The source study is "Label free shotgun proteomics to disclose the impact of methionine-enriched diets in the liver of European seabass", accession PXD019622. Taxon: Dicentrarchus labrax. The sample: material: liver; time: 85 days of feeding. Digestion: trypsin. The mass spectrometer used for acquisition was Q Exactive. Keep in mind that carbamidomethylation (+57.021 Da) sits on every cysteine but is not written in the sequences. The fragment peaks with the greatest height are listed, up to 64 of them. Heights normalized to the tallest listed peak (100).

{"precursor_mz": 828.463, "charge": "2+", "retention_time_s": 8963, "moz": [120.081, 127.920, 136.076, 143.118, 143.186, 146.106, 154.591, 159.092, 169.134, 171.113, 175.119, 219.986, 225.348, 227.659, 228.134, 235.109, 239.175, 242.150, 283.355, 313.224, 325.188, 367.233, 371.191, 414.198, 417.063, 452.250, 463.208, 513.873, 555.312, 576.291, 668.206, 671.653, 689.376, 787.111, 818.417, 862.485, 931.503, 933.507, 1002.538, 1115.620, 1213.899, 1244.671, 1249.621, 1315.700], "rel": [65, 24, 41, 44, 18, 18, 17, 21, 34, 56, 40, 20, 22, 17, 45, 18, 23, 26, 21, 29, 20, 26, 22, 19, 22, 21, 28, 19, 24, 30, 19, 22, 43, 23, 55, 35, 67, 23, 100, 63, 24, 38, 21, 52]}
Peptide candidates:
1. AVGLAELALELLCQR [very high]
Mods: only the fixed ones; Elemental formula: C72H126N20O22S; Theoretical neutral mass: 1654.9076 Da; Share of listed intensity explained: 50%; Bond coverage: 12 of 14
Assigned peaks: a2+ at 143.118; b2+ at 171.113; y1+ at 175.119; b3+ at 228.134; GLA internal at 242.150; GLAE internal at 371.191; y3+ at 463.208; y4+ at 576.291; y5+ at 689.376; y6+ at 818.417; y7+ at 931.503; y8+ at 1002.538; y9+ at 1115.620; y10+ at 1244.671; y11+ at 1315.700